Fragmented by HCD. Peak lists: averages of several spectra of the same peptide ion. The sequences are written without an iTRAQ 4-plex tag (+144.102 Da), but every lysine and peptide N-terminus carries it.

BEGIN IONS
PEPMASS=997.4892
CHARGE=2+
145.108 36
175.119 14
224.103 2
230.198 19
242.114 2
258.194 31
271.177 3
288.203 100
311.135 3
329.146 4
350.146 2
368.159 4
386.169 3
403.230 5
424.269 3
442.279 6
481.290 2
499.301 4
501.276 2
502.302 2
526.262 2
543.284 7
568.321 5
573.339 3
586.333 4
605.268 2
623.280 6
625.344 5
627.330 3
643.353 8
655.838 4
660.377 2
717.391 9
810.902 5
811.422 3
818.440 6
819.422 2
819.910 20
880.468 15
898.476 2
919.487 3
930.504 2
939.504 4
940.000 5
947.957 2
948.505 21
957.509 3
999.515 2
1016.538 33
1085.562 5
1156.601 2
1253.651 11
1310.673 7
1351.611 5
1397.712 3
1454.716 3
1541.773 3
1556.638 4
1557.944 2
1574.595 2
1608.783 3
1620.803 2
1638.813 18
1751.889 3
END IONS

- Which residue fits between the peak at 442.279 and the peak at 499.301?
  The difference is 57.022, which corresponds to glycine (G), residue mass 57.021.

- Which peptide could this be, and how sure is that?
  1. LPSGSGPAS[Phospho]PTTGSAVDIR (near certain)

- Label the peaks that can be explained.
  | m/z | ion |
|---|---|
| 145.108 | intact tag |
| 175.119 | y1 |
| 224.103 | int. PSG-H2O |
| 230.198 | a1 |
| 242.114 | int. PSG |
| 258.194 | b1 |
| 271.177 | y2-NH3 |
| 288.203 | y2 |
| 329.146 | int. PSGS |
| 386.169 | int. PSGSG |
| 403.230 | y3 |
| 424.269 | b3-H2O |
| 442.279 | b3 |
| 481.290 | b4-H2O |
| 499.301 | b4 |
| 502.302 | y4 |
| 543.284 | y11-H3PO4^2 |
| 568.321 | b5-H2O |
| 573.339 | y5 |
| 586.333 | b5 |
| 625.344 | b6-H2O |
| 627.330 | y13-H3PO4^2 |
| 643.353 | b6 |
| 655.838 | y14-H3PO4^2 |
| 717.391 | y7 |
| 818.440 | y8 |
| 819.910 | y18-H3PO4^2 |
| 880.468 | b9-H3PO4 |
| 919.487 | y9 |
| 948.505 | p-H3PO4^2 |
| 999.515 | y10-NH3 |
| 1016.538 | y10 |
| 1085.562 | y11-H3PO4 |
| 1156.601 | y12-H3PO4 |
| 1253.651 | y13-H3PO4 |
| 1310.673 | y14-H3PO4 |
| 1397.712 | y15-H3PO4 |
| 1454.716 | y16-H3PO4 |
| 1541.773 | y17-H3PO4 |
| 1638.813 | y18-H3PO4 |

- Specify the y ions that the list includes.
  y1, y2, y3, y4, y5, y7, y8, y9 and y10.

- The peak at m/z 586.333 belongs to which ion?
  Assignment for m/z 586.333: b5, i.e. the first 5 residues (LPSGS), charge 1+.